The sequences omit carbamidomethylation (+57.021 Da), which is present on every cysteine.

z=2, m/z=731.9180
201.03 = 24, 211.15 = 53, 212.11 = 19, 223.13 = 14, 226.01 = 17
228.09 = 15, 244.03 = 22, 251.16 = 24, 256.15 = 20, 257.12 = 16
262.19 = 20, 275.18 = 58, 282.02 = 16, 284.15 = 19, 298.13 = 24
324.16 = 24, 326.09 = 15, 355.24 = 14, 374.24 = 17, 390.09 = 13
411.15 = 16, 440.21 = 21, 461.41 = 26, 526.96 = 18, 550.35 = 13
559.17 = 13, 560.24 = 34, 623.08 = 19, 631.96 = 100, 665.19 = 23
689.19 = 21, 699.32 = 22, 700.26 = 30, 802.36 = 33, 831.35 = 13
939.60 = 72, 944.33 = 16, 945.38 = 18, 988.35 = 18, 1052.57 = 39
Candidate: AEPILHIEGLDKK
How sure: very high, 99%
Calculated mass: 1461.8191 Da; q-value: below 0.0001; Protein: Uncharacterized ABC transporter ATP-binding protein YdbJ (ydbJ, P96605); Taxon: Bacillus subtilis; Order not fixed by the main ion series: A1-E2, I7-E8, G9-L10
Peak assignments: y11++ at 631.96, y8 at 939.60, y2 at 275.18, y9 at 1052.57, y5 at 560.24, y7 at 802.36, y8-H2O++ at 461.41, b3 at 298.13, b2 at 201.03, y9++ at 526.96, b4 at 411.15, y3 at 390.09

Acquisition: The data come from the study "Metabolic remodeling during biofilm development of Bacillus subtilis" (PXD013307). organism=Bacillus subtilis subsp. subtilis NCIB 3610 = ATCC 6051 = DSM 10. The sample: strain: NCIB 3610; material: pellicle biofilm cells; time: 28 h. Proteins were proteolysed with trypsin. Fragmentation was carried out by HCD. Low-resolution MS/MS; allow 0.5 m/z on fragment masses.